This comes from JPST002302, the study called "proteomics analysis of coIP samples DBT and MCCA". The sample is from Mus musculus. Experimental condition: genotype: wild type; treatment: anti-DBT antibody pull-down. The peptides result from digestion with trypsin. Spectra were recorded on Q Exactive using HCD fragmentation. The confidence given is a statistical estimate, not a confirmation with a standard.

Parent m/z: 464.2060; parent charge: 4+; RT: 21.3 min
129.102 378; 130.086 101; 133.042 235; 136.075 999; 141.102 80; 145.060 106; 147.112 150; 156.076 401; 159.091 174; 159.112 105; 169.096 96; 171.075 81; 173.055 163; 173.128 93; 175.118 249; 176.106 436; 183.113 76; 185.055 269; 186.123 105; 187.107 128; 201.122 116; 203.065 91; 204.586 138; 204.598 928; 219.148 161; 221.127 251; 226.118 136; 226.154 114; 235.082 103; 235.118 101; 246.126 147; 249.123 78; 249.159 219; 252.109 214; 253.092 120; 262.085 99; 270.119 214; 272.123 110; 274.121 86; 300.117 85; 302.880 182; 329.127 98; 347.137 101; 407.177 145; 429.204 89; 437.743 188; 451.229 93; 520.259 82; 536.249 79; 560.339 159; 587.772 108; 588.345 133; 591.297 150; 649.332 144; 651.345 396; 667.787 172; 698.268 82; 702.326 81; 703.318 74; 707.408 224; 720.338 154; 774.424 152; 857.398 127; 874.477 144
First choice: GDVFTC[Carbamidomethyl]SVMHEALHNH (high, 99%)
Molecular formula: C78H116N24O25S2; Monoisotopic mass: 1852.7985 Da; Precursor mass error: -1.9 ppm; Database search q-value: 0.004; Precursor neutral mass: 1852.795 Da; Order taken from the database: G1-D2, F4-C6, S7-M9
Ion assignments: {"156.076": "y1+", "133.042": "immonium C(cam)", "252.109": "y2-H2O+", "270.119": "y2+", "173.055": "b2+", "720.338": "y6+", "591.297": "y5+", "407.177": "y3+", "857.398": "y7+", "253.092": "y2-NH3+", "272.123": "b3+", "587.772": "y10++", "145.060": "a2+", "347.137": "int(C[Carbamidomethyl]SV)", "329.127": "int(C[Carbamidomethyl]SV-H2O)", "451.229": "int(HEAL)", "429.204": "y7++", "520.259": "y4+", "702.326": "y6-H2O+", "703.318": "y6-NH3+"}